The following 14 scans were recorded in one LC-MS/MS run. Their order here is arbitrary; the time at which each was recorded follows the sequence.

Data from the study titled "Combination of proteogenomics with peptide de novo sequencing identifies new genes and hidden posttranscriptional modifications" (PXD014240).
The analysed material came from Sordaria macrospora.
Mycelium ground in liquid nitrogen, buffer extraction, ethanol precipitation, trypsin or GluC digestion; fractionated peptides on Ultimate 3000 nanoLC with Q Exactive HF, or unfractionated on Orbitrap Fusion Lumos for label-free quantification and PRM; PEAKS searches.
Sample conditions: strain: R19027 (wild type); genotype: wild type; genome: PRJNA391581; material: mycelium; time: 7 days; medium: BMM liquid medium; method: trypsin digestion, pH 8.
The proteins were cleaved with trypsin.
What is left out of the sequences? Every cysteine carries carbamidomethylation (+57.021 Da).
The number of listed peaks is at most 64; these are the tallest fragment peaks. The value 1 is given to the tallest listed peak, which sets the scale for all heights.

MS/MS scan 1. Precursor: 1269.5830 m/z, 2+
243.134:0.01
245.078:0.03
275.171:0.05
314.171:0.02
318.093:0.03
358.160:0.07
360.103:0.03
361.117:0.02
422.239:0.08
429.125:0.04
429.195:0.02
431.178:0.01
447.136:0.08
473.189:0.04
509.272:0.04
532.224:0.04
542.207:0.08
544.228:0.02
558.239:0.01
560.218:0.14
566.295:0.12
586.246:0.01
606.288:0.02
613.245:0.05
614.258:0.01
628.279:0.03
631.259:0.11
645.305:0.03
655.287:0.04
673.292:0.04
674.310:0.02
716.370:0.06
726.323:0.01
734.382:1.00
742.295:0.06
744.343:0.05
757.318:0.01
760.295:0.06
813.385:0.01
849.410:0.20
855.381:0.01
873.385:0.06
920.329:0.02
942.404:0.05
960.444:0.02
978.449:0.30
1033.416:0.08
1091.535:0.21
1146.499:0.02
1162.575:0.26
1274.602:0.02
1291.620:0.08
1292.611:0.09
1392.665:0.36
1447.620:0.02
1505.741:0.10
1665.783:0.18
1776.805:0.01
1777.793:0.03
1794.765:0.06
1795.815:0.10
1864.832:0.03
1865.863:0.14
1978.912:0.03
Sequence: ISDDELAECITEAIEDPAGSFGAK [0.99]
Annotation: y8 734.382 | y14 1392.665 | y10 978.449 | y12 1162.575 | y11 1091.535 | y9 849.410 | y16 1665.783 | y18 1865.863 | b5 560.218 | y6 566.295 | y15 1505.741 | b9 1033.416 | y4 422.239 | int SDDE 447.136 | b5-H2O 542.207 | y13 1291.620 | int DEL 358.160 | b8 873.385 | y8-H2O 716.370 | y3 275.171 | b7 744.343 | y5 509.272 | a5 532.224 | int DDEL 473.189 | b6-H2O 655.287 | int DE 245.078 | int DDE 360.103 | y17-NH3 1777.793 | int SDD 318.093 | int AEC 361.117 | b13 1447.620 | int ELA 314.171 | int DELA 429.195 | b10 1146.499 | y13-NH3 1274.602 | y10-H2O 960.444 | b7-H2O 726.323 | b8-H2O 855.381 | y17-H2O 1776.805 | int EL 243.134 | b4 431.178
Retention time: 100.6 min

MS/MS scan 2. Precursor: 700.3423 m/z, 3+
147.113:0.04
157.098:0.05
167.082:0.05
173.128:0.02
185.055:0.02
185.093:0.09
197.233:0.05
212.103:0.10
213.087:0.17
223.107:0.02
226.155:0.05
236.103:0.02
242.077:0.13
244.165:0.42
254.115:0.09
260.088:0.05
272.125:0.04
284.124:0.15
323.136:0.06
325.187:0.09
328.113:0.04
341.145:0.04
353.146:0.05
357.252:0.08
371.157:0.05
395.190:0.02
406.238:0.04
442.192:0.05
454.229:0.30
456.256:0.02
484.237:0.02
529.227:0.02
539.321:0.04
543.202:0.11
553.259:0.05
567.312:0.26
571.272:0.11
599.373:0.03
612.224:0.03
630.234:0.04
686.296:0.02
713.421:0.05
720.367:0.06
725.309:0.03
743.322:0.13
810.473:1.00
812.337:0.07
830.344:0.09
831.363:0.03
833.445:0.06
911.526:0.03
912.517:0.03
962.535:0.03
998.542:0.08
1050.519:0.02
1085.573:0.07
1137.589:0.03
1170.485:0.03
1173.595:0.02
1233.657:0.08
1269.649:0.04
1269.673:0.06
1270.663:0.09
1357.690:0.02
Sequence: GSDPDASLSPSSSTPNLEIPK [0.99]
Annotation: y7 810.473 | y2 244.165 | int PNLE 454.229 | int PNLEI 567.312 | int DP 213.087 | int PDA 284.124 | b8 743.322 | b3-H2O 242.077 | b6 543.202 | int PDASLS 571.272 | int PN 212.103 | int SP 185.093 | b9 830.344 | int SPS-H2O 254.115 | int PNL 325.187 | y9 998.542 | y3 357.252 | y10 1085.573 | b9-H2O 812.337 | y12 1269.673 | int PDAS 371.157 | int SP-CO 157.098 | y2-H2O 226.155 | y6 713.421 | b3 260.088 | int SP-H2O 167.082 | b7 630.234 | int SPS 272.125 | y1 147.113 | int DPD 328.113 | b8-H2O 725.309 | y5 599.373 | y8 911.526 | b7-H2O 612.224 | b13-H2O 1170.485 | y8^2 456.256 | int PDASL 484.237
Retention time: 56.1 min

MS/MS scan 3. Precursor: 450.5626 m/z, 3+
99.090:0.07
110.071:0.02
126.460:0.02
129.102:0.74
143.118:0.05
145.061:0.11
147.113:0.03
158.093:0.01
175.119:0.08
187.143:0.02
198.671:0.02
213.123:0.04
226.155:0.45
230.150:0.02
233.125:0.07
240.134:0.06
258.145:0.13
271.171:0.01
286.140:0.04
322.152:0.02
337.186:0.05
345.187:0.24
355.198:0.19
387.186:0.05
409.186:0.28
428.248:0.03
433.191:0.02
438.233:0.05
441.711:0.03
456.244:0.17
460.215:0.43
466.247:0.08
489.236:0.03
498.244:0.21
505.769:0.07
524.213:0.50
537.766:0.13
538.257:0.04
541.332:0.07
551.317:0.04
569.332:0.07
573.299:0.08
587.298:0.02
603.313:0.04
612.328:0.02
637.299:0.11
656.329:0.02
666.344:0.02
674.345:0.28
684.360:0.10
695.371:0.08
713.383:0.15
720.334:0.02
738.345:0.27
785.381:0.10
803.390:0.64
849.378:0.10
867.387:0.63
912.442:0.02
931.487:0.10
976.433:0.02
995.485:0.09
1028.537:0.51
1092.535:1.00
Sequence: SGIPKETLDSM(+15.99)R [0.99]
Annotation: y9 1092.535 | y7-CH4SO 803.390 | y7 867.387 | y9-CH4SO 1028.537 | y4 524.213 | int PK 226.155 | y4-CH4SO 460.215 | y3 409.186 | y6-CH4SO 674.345 | y6 738.345 | y3-CH4SO 345.187 | y8^2 498.244 | b4 355.198 | int PKET 456.244 | b7 713.383 | b3 258.145 | y9-H2O^2 537.766 | b2 145.061 | y5 637.299 | y8-CH4SO 931.487 | int PKETLD 684.360 | y7-H2O 849.378 | y8 995.485 | y5-CH4SO 573.299 | y8-CH4SO^2 466.247 | y1 175.119 | b7-H2O 695.371 | int PKETL 569.332 | b3-H2O 240.134 | b4-H2O 337.186 | y9-NH3^2 538.257 | y10^2 603.313 | y8-H2O^2 489.236 | a3 230.150 | y6-H2O 720.334 | y2 322.152 | y1-NH3 158.093
Retention time: 15.6 min

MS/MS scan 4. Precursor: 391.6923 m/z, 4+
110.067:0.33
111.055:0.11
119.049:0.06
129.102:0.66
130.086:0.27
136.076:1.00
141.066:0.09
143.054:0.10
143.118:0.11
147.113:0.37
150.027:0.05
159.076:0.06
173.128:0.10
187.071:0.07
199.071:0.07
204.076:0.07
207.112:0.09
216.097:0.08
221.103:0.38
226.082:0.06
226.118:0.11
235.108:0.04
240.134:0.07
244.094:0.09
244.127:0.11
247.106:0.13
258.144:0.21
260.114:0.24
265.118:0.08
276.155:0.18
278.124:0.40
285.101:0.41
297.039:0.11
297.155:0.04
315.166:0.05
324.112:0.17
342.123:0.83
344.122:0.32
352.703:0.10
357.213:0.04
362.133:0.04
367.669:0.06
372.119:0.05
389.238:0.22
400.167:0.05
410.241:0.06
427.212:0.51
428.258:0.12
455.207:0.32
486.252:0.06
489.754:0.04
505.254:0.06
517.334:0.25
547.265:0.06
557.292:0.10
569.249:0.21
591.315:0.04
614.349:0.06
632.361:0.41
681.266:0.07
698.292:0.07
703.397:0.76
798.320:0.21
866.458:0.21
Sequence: HM(+15.99)GLNEYADKIEK [0.99]
Annotation: Y immonium 136.076 | b3 342.123 | y6 703.397 | y1-H2O 129.102 | a4 427.212 | y5 632.361 | b2 285.101 | b3-CH4SO 278.124 | b2-CH4SO 221.103 | y1 147.113 | b4 455.207 | y1-NH3 130.086 | y4 517.334 | y3 389.238 | b5 569.249 | y7 866.458 | y2-H2O 258.144 | y2 276.155 | b3-H2O 324.112 | int DK 244.127 | b2^2 143.054 | int YA-CO 207.112 | int NE 244.094 | int NE-CO 216.097 | b6 698.292 | int AD 187.071 | b6-NH3 681.266 | int DKIE 486.252 | b5-CH4SO 505.254 | int NE-H2O 226.082 | y5-H2O 614.349 | int AD-CO 159.076 | int ADK 315.166 | int YA 235.108 | int DKI 357.213
Retention time: 19.4 min

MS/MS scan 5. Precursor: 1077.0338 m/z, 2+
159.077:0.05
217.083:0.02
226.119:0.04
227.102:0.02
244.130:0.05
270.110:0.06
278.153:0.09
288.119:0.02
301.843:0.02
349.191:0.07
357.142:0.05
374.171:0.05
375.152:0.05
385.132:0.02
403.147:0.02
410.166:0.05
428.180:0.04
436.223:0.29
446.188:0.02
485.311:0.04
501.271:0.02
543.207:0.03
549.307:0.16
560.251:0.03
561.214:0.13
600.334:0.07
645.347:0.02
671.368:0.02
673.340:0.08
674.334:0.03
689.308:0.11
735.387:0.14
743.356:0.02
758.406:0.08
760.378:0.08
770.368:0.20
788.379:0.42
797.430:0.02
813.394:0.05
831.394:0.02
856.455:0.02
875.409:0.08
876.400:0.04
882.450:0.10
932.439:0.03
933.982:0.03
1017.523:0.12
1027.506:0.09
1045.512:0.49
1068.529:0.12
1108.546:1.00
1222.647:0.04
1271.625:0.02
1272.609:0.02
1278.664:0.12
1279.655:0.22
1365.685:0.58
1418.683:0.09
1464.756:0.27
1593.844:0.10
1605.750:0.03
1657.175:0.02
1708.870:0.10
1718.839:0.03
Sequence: ASESADKVSGIPEFWLSAMK [0.99]
Annotation: y9 1108.546 | y12 1365.685 | b11 1045.512 | b8 788.379 | y4 436.223 | y13 1464.756 | b8-H2O 770.368 | y5 549.307 | y6 735.387 | b6 561.214 | y11 1278.664 | a11 1017.523 | precursor-NH3^2 1068.529 | b7 689.308 | y7 882.450 | y2 278.153 | b14 1418.683 | b11-H2O 1027.506 | b9 875.409 | y3 349.191 | b3-H2O 270.110 | int PEF 374.171 | b2 159.077 | int DK 244.130 | b4-H2O 357.142 | b4 375.152 | b5-H2O 428.180 | b6-H2O 543.207 | int PEFW 560.251 | y12-H2O^2 674.334 | b10 932.439 | int PE 227.102 | int SE 217.083 | int ESAD 403.147 | b5 446.188 | b3 288.119 | b13 1271.625
Retention time: 75.7 min

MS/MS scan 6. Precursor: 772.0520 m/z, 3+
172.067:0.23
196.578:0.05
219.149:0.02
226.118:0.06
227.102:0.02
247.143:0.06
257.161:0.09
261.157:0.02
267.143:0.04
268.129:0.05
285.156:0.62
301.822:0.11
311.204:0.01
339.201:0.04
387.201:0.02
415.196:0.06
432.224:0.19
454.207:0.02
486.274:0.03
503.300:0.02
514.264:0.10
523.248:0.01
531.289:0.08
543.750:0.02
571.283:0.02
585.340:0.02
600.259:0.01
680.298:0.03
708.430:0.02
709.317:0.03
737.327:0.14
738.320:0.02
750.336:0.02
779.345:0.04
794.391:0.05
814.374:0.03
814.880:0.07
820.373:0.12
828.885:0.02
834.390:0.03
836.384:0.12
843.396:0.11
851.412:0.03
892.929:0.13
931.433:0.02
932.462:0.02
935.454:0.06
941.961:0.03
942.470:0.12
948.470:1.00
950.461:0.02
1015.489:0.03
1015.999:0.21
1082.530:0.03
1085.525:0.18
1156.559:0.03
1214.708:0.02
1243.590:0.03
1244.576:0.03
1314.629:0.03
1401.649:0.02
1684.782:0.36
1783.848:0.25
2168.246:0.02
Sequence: NGLFVVGPESASAHPGPACYRK [0.99]
Annotation: y8 948.470 | b3 285.156 | y16 1684.782 | y17 1783.848 | b4 432.224 | y9 1085.525 | b5-NH3 514.264 | a3 257.161 | b5 531.289 | b4-NH3 415.196 | int FV 247.143 | int GPA 226.118 | b3-NH3 268.129 | y6 794.391 | b3-H2O 267.143 | y18^2 941.961 | y12 1314.629 | y11 1243.590 | y15^2 814.374 | y19^2 1015.489 | y7-NH3 834.390 | y10 1156.559 | y7 851.412 | y8-NH3 931.433 | int FV-CO 219.149 | int PE 227.102 | int LF 261.157 | y13 1401.649
Retention time: 39.0 min

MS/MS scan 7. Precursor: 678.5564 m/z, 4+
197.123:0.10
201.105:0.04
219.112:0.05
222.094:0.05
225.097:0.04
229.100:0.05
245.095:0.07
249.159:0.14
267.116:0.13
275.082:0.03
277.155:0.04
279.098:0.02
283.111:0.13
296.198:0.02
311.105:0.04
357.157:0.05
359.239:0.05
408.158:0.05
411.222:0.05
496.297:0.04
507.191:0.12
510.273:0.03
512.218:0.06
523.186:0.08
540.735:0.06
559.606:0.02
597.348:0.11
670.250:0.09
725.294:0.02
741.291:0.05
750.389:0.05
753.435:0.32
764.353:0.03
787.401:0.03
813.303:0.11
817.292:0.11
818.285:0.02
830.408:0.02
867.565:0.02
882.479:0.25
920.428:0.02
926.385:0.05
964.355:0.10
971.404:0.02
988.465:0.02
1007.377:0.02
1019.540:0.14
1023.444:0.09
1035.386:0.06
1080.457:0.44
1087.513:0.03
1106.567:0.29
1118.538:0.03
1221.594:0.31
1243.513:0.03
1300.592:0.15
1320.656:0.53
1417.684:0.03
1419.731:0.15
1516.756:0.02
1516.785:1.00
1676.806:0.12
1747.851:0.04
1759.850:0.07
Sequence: M(+15.99)YPMYDFACPVVDSHEGVTHALR [0.98]
Annotation: y14 1516.785 | y12 1320.656 | y7 753.435 | y11 1221.594 | y10 1106.567 | y8 882.479 | y13 1419.731 | y9 1019.540 | a2 283.111 | int PMYD 507.191 | y15 1676.806 | b6 817.292 | y5 597.348 | b7 964.355 | b8 1035.386 | int PVVD 411.222 | b3 408.158 | y3 359.239 | y14-NH3^2 750.389 | int CPV 357.157 | int FA 219.112 | int PM 229.100 | b2 311.105 | y4 496.297 | y16 1747.851 | int PM-CO 201.105 | int SH 225.097 | y9^2 510.273 | y15^3 559.606 | int YD 279.098 | int PMYDFA 725.294 | int PVV 296.198
Retention time: 59.8 min

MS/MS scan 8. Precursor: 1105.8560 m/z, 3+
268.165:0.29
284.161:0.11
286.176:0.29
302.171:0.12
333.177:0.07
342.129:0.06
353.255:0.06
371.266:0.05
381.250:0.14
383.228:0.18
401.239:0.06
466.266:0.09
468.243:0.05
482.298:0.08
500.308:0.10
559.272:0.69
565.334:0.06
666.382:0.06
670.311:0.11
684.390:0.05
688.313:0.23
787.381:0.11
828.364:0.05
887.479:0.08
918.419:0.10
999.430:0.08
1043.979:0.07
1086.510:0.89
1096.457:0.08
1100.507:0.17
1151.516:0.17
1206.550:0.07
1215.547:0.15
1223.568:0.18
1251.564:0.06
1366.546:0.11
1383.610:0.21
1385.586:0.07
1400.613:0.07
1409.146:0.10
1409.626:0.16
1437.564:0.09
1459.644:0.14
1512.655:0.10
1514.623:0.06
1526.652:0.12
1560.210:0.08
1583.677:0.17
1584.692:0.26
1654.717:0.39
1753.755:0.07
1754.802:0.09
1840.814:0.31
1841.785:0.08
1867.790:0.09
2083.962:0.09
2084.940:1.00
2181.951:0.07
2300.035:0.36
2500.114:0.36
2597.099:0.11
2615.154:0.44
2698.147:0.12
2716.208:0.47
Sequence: VVSLTTTNAETNPFSVAAECHPAMVEPEDAK [0.99]
Annotation: y19 2084.940 | y10 1086.510 | y5 559.272 | y15 1654.717 | y21 2300.035 | y23 2500.114 | y17 1840.814 | b3-H2O 268.165 | b3 286.176 | y14 M+1 1584.692 | y6 688.313 | y12 1383.610 | y11 1223.568 | y14 1583.677 | b4-H2O 381.250 | int SLT 302.171 | y25-NH3 2698.147 | y7 787.381 | y6-H2O 670.311 | y24-NH3 2597.099 | int SLT-H2O 284.161 | y13 1512.655 | b5 500.308 | y8 918.419 | b5-H2O 482.298 | b9 887.479 | y3 333.177 | y20-NH3 2181.951 | y11-NH3 1206.550 | int PED 342.129 | int VSLT 401.239 | b7-H2O 684.390
Retention time: 66.1 min

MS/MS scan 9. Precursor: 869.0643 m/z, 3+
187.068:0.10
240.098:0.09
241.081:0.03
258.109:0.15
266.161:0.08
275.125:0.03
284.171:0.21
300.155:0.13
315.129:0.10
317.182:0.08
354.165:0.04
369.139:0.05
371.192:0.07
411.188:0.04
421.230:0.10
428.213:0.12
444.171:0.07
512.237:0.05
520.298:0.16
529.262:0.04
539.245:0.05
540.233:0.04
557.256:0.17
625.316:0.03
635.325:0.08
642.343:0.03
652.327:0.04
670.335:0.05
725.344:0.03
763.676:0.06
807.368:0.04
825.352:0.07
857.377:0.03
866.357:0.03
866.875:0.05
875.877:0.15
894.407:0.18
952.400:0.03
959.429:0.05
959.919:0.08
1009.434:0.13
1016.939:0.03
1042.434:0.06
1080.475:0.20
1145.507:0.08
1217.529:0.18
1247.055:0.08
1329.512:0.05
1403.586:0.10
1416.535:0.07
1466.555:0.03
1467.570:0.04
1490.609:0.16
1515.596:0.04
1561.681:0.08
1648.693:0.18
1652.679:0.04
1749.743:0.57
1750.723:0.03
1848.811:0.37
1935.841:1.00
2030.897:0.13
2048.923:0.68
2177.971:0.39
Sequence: LGEQELSVTSASGEHADSGDDVHHK [0.99]
Annotation: y19 1935.841 | y20 2048.923 | y17 1749.743 | y21 2177.971 | y18 1848.811 | y2 284.171 | y10 1080.475 | y11 1217.529 | y16 1648.693 | y8 894.407 | b5 557.256 | y4 520.298 | int EQ 258.109 | y9 1009.434 | b3 300.155 | b4 428.213 | y13 1403.586 | y3 421.230 | int GEQ 315.129 | int EQ-H2O 240.098 | y2-H2O 266.161 | y5 635.325 | y19-NH3^2 959.919 | int QEL 371.192 | int GEQE 444.171 | b6 670.335 | b5-H2O 539.245 | a5 529.262 | y7 807.368 | b5-NH3 540.233 | b6-H2O 652.327 | b4-NH3 411.188 | int HH 275.125 | a6 642.343
Retention time: 20.9 min

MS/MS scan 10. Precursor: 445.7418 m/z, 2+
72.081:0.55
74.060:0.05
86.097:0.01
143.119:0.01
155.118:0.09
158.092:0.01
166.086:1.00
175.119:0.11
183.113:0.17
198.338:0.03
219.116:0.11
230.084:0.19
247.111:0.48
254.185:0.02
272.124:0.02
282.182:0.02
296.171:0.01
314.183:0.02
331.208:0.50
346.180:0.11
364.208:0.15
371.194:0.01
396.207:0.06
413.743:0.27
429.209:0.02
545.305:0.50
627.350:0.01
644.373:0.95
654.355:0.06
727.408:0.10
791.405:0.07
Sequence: VM(+15.99)VVDGVR [0.99]
Annotation: y6 644.373 | V immonium 72.081 | y5 545.305 | y3 331.208 | b2 247.111 | precursor-CH4SO^2 413.743 | b2-CH4SO 183.113 | y7-CH4SO^2 364.208 | b3 346.180 | a2 219.116 | y1 175.119 | y7-CH4SO 727.408 | y7 791.405 | y7^2 396.207 | y3-NH3 314.183 | y4-NH3 429.209 | b3-CH4SO 282.182 | int VDG 272.124 | int VVDG 371.194 | y6-NH3 627.350 | y1-NH3 158.092
Retention time: 19.1 min

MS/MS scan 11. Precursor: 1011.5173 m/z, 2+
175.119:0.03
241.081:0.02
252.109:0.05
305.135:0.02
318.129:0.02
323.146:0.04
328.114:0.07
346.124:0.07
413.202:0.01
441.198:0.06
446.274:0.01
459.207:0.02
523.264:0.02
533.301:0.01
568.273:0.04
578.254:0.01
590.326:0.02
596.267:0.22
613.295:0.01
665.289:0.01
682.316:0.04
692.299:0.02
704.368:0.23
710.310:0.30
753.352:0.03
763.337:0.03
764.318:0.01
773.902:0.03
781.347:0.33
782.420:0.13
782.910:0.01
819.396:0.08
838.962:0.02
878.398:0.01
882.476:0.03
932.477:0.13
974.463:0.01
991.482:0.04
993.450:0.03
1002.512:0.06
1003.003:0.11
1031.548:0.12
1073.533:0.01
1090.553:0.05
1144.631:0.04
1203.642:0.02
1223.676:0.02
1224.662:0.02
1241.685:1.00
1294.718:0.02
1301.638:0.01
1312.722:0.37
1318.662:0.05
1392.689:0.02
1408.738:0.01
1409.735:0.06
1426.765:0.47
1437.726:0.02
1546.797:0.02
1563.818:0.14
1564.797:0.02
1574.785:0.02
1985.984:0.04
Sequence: (+42.01)-TDSLHNAPIVLDNGSGTIR [0.99]
Annotation: y12 1241.685 | y14 1426.765 | y13 1312.722 | b7 781.347 | b6 710.310 | y7 704.368 | b5 596.267 | y15 1563.818 | y15^2 782.420 | y9 932.477 | y10 1031.548 | precursor-NH3^2 1003.003 | y8 819.396 | b3 346.124 | b3-H2O 328.114 | y14-NH3 1409.735 | b4-H2O 441.198 | precursor-H2O^2 1002.512 | int HN 252.109 | b12 1318.662 | b10 1090.553 | int HNA 323.146 | b9 991.482 | a5 568.273 | a6 682.316 | y11 1144.631 | y1 175.119 | b7-H2O 763.337 | y17^2 882.476 | a7 753.352 | y15-NH3^2 773.902 | b11 1203.642 | b4 459.207 | y6 590.326 | y12-H2O 1223.676 | y15-NH3 1546.797 | b2-H2O 241.081 | a3 318.129 | y12-NH3 1224.662 | b6-H2O 692.299 | y13-H2O 1294.718 | y16^2 838.962 | b7-NH3 764.318 | b12-NH3 1301.638 | b5-H2O 578.254 | y5 533.301 | b8 878.398 | b10-NH3 1073.533 | b9-NH3 974.463 | y4 446.274
Retention time: 61.6 min

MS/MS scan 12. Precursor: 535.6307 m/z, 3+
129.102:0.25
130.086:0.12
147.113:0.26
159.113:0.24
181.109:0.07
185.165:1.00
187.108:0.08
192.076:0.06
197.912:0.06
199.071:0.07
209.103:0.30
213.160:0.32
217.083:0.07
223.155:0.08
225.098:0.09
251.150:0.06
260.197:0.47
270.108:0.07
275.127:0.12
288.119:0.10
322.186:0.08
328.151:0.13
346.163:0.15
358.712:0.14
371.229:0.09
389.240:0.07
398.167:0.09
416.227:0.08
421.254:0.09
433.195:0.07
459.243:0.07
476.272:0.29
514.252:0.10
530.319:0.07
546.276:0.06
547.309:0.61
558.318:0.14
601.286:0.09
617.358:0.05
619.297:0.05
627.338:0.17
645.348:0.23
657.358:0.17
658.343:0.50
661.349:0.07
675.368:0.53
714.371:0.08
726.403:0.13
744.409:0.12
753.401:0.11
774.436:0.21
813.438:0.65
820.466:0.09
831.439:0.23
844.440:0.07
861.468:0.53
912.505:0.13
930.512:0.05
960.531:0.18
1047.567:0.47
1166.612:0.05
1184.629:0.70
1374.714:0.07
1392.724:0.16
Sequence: VLAHHSVSVQASELK [0.99]
Annotation: a2 185.165 | y11 1184.629 | b8-H2O 813.438 | y5 547.309 | y8 861.468 | y6 675.368 | y6-NH3 658.343 | y2 260.197 | y10 1047.567 | b2 213.160 | int AH 209.103 | y4 476.272 | y1 147.113 | y1-H2O 129.102 | int SV-CO 159.113 | b6 645.348 | y7 774.436 | y9 960.531 | y6-H2O 657.358 | b6-H2O 627.338 | y13 1392.724 | int AHH 346.163 | b5 558.318 | b9-H2O 912.505 | b7-H2O 726.403 | int HH 275.127 | y1-NH3 130.086 | b7 744.409 | y14^2 753.401 | int ASE 288.119 | y3-H2O 371.229 | int HS 225.098 | b4 421.254 | b8^2 416.227 | int SV 187.108 | int LAH 322.186 | int AHHS 433.195 | y3 389.240 | y12^2 661.349 | int SE 217.083 | a5 530.319 | y13-H2O 1374.714 | int ASE-H2O 270.108 | int SE-H2O 199.071 | y4-NH3 459.243 | int AH-CO 181.109 | y8-NH3 844.440 | b9 930.512 | y11-H2O 1166.612
Retention time: 15.8 min

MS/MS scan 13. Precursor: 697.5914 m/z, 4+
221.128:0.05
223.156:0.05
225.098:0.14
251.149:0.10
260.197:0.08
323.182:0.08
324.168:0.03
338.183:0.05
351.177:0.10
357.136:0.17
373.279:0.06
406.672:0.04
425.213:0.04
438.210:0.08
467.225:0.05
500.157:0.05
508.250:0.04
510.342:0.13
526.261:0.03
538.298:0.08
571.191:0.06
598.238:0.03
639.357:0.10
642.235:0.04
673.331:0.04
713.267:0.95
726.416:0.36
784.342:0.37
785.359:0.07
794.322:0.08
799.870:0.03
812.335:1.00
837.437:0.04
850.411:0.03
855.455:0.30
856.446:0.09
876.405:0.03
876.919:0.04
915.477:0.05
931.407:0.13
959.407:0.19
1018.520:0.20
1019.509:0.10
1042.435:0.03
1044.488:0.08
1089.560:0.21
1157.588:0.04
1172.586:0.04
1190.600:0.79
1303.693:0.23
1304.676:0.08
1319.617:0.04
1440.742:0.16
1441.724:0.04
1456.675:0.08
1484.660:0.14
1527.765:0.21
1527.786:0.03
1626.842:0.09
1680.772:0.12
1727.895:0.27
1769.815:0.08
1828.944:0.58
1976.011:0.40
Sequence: AAAHSCDVFTTVSHITAYESEHLLK [0.99]
Annotation: b8 812.335 | b7 713.267 | y10 1190.600 | y16 1828.944 | y17 1976.011 | a8 784.342 | y6 726.416 | y7 855.455 | y15 1727.895 | y11 1303.693 | y9 1089.560 | y8 1018.520 | b9 959.407 | b7^2 357.136 | y12 1440.742 | int HS 225.098 | b14 1484.660 | a9 931.407 | y4 510.342 | b16-H2O 1680.772 | b4 351.177 | int HI 251.149 | y14 1626.842 | b8-H2O 794.322 | a4 323.182 | y2 260.197 | b5 438.210 | b17 1769.815 | y3 373.279 | int SHI 338.183 | int HI-CO 223.156 | int HSCD 500.157 | int SEHL 467.225 | y7-H2O 837.437 | y10-H2O 1172.586 | b8^2 406.672 | int TVSH 425.213 | b17-H2O^2 876.405 | b10-H2O 1042.435 | y13 1527.786 | int VSH 324.168 | b6 598.238
Retention time: 62.8 min

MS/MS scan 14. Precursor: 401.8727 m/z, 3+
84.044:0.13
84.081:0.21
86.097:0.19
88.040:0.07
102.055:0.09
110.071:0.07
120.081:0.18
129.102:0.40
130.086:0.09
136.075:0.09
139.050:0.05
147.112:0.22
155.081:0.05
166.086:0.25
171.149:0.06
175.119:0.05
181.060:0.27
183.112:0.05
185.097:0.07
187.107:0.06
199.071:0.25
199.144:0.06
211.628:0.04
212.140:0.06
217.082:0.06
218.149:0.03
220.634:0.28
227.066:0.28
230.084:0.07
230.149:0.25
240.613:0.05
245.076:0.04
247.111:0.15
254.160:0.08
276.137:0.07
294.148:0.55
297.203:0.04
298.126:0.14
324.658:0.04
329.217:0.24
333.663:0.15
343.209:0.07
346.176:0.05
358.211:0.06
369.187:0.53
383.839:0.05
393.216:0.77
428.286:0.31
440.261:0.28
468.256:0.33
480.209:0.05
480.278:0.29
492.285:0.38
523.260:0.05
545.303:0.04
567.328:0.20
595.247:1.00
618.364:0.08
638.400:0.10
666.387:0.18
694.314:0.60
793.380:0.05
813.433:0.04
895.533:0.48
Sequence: EDPRDVVVM(+15.99)K [0.99]
Annotation: b5-H2O 595.247 | y3 393.216 | b6-H2O 694.314 | y2 294.148 | int DPR 369.187 | y8-CH4SO 895.533 | y1-H2O 129.102 | y4 492.285 | int PRDV 468.256 | y4-CH4SO 428.286 | b2-H2O 227.066 | y2-CH4SO 230.149 | y3-CH4SO 329.217 | y1 147.112 | K-NH3 immonium 84.081 | int PRDVV 567.328 | b5-H2O^2 298.126 | E-H2O immonium 84.044 | y1-NH3 130.086 | a1 102.055 | y2-H2O 276.137 | D immonium 88.040 | a2 217.082 | b7-H2O 793.380 | int VVM(+15.99) 346.176 | b4-H2O^2 240.613 | b2 245.076
Retention time: 25.6 min